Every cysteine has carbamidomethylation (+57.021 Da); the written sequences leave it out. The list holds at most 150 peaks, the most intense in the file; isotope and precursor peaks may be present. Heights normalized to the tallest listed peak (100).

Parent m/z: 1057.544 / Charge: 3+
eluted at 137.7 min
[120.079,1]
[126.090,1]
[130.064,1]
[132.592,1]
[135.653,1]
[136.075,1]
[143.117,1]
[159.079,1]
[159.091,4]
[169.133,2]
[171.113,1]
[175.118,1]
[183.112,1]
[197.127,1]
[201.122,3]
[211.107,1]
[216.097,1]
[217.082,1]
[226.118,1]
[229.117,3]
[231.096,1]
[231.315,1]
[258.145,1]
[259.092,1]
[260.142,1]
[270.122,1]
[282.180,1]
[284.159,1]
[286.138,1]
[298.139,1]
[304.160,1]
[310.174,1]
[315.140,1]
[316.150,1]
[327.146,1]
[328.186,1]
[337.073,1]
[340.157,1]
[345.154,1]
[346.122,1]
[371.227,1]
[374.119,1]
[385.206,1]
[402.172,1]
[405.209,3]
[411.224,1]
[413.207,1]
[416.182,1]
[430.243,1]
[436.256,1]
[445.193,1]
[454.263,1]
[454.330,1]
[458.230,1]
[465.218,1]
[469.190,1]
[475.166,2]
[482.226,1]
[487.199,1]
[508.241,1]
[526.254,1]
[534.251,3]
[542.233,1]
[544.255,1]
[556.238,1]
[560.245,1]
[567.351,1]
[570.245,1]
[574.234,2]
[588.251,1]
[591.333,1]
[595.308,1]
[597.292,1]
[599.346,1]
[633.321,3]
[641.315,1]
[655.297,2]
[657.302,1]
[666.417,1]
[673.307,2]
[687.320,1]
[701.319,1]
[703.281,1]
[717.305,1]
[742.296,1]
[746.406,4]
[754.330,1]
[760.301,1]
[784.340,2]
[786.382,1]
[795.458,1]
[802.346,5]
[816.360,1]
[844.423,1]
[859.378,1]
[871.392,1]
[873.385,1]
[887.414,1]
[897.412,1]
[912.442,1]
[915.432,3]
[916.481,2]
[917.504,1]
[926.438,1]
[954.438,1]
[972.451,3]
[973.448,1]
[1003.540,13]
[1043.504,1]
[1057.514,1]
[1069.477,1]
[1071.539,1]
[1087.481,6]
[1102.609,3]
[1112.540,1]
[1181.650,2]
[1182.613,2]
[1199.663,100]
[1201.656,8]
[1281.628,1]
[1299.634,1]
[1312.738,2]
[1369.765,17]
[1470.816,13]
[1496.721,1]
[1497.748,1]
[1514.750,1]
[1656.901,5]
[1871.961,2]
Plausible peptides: {"EVVTDEEIGDIVSQWTGIPVSK(+42.01)LVETER": "high"}
Modifications: acetylation on K22 | Monoisotopic mass: 3169.6031 Da | Backbone bonds with an ion: 22 of 27 | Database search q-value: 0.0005 | Protein match: Chaperone protein ClpB (clpB, Q99VB5) | Protein positions: 533-560 | Species: Staphylococcus aureus | Observed mass: 3169.610 Da | Stretches of unproven order: E1-V2, T4-D5, I11-V12, S13-Q14, S21-K22
Ions assigned:
* 1199.663 = y10
* 1369.765 = y12
* 1470.816 = y13
* 1003.540 = y8
* 1087.481 = b10
* 802.346 = b7
* 1656.901 = y14
* 159.091 = Imm-W
* 746.406 = y6
* 229.117 = b2
* 1102.609 = y9
* 633.321 = y5
* 534.251 = y4
* 972.451 = b9
* 915.432 = b8
* 405.209 = y3
* 201.122 = a2
* 1312.738 = y11
* 784.340 = b7-18
* 655.297 = b6-18
* 169.133 = internal-PV-28
* 475.166 = internal-TDEE
* 1181.650 = y10-18
* 673.307 = b6
* 567.351 = internal-PVSK(+42.01)L
* 216.097 = internal-SQ
* 1299.634 = b12
* 1496.721 = b14-18
* 197.127 = internal-PV
* 454.263 = internal-PVSK(+42.01)
* 175.118 = y1
* 328.186 = b3
* 310.174 = b3-18
* 374.119 = internal-DEE
* 544.255 = b5
* 286.138 = internal-IGD
* 666.417 = internal-PVSK(+42.01)LV
* 954.438 = b9-18
* 346.122 = internal-TDE
* 445.193 = internal-VTDE
* 411.224 = b4-18
* 371.227 = internal-SK(+42.01)L
* 897.412 = b8-18
* 327.146 = internal-WTG-18
* 526.254 = b5-18
* 1069.477 = b10-18
* 1281.628 = b12-18
* 284.159 = internal-PVS
* 304.160 = y2
* 217.082 = internal-TD
* 211.107 = b2-18
* 345.154 = internal-WTG
* 591.333 = y10-18^2
* 143.117 = Imm-K(ac)
* 126.090 = Imm-K(ac)-17
* 258.145 = internal-SK(+42.01)
* 298.139 = internal-VTD-18
* 385.206 = internal-GDIV
* 231.096 = internal-ET
* 259.092 = internal-EE
* 171.113 = internal-IG
* 316.150 = internal-VTD
* 973.448 = b9+i

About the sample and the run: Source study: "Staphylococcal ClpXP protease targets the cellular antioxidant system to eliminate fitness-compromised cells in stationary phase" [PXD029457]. Origin (species): Staphylococcus aureus. Proteolysis was carried out with trypsin. Note that the instrument was Orbitrap Fusion Lumos.